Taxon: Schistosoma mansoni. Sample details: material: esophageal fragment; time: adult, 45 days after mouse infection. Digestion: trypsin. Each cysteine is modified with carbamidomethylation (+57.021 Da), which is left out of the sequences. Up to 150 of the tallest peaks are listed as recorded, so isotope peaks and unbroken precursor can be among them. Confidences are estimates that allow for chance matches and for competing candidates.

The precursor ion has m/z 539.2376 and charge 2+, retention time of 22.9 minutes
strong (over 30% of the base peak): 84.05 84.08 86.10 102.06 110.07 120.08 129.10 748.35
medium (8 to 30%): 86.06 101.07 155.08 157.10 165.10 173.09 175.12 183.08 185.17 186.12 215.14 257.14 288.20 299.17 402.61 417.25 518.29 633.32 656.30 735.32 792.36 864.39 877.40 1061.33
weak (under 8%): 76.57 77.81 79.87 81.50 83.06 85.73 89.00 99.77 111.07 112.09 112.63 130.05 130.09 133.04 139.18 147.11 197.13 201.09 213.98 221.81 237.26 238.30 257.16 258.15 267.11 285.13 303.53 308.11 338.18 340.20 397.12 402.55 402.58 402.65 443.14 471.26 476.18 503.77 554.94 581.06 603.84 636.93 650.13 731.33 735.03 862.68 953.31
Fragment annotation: imm. E-H2O 84.05; imm. L/I 86.10; a_1+ 102.06; imm. R-NH3 112.09; a_2+ 173.09; y_1+ 175.12; b_2-H2O+ 183.08; b_2+ 201.09; y_2+ 288.20; y_3+ 417.25; y_4+ 518.29; y_5+ 633.32; y_6-NH3+ 731.33; y_6+ 748.35; y_7+ 877.40
Leading candidate: EAEDDTELR
Probability: 99%
PTMs: none
Share of listed intensity explained: 36%
Bonds covered: 7 of 8
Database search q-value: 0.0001
Taxon: Schistosoma mansoni
Neutral mass: 1076.461 Da